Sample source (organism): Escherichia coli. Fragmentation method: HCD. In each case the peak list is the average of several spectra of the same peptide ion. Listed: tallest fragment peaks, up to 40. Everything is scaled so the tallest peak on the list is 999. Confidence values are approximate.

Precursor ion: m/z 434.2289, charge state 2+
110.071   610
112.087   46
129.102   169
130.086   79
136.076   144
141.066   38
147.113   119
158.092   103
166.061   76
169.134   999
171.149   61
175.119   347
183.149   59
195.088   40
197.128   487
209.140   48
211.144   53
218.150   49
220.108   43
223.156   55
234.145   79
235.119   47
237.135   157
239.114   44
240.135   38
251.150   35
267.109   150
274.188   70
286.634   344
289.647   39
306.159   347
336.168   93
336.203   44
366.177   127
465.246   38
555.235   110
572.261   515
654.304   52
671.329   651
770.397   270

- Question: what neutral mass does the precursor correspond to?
  The value is 866.443 Da, the product of (m/z − 1.00728) and 2.

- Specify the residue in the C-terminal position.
  R = arginine.

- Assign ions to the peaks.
  * 175.119 = y1 +R
* 306.159 = y2 +M
* 572.261 = y4 +HE
* 286.634 = y4++
* 671.329 = y5 +V
* 336.168 = y5++
* 770.397 = y6 +V
* 197.128 = b2 +PV
* 158.092 = y1-NH3
* 555.235 = y4-NH3
* 654.304 = y5-NH3
* 169.134 = a2
* 209.140 = internal VH-CO
* 237.135 = internal VH
* 239.114 = internal HE-CO
* 267.109 = internal HE
* 336.203 = internal VVH
* 366.177 = internal VHE
* 465.246 = internal VVHE
* 110.071 = immonium H
* 112.087 = immonium R-NH3

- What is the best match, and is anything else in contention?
  PVVHEMR 0.99

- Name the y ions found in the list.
  y1, y2, y4, y5 and y6.

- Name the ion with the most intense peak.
  m/z 169.134, ion a2, the first 2 residues (PV), charge 1+, minus CO.

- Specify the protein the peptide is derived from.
  Xaa-Pro aminopeptidase (pepP, P15034), residues 168 to 174.

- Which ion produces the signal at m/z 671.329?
  m/z 671.329, ion y5, the last 5 residues (VHEMR), charge 1+.